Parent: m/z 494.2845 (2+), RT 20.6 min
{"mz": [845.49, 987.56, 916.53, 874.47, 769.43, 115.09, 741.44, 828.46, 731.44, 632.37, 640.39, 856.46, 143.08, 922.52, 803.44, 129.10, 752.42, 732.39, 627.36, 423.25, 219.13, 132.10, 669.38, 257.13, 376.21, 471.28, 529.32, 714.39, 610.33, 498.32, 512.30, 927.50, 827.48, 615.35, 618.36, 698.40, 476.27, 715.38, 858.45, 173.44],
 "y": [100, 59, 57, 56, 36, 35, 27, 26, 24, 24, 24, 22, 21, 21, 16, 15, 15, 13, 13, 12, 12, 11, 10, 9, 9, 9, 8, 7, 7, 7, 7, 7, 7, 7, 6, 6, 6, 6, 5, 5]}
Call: AANVRKESL
Estimated confidence: almost certain
Mods: none
Formula: C41H74N14O14
Monoisotopic mass: 986.5509 Da
Matched intensity: 71%
Backbone bonds with an ion: 8 of 8
Annotated peaks: {"115.09": "a2", "132.10": "y1", "143.08": "b2", "219.13": "y2", "257.13": "b3", "376.21": "b7-H2O++", "423.25": "y7++", "476.27": "y4", "498.32": "int NVRK", "512.30": "b5", "615.35": "y5-NH3", "632.37": "y5", "640.39": "b6", "731.44": "y6", "741.44": "a7", "769.43": "b7", "827.48": "y7-H2O", "828.46": "y7-NH3", "845.49": "y7", "856.46": "b8", "916.53": "y8", "987.56": "parent"}

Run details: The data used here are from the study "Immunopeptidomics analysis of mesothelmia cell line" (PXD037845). The sample comes from Homo sapiens. The peptides were analyzed without enzymatic digestion. Measurements were performed with Orbitrap Fusion as the instrument.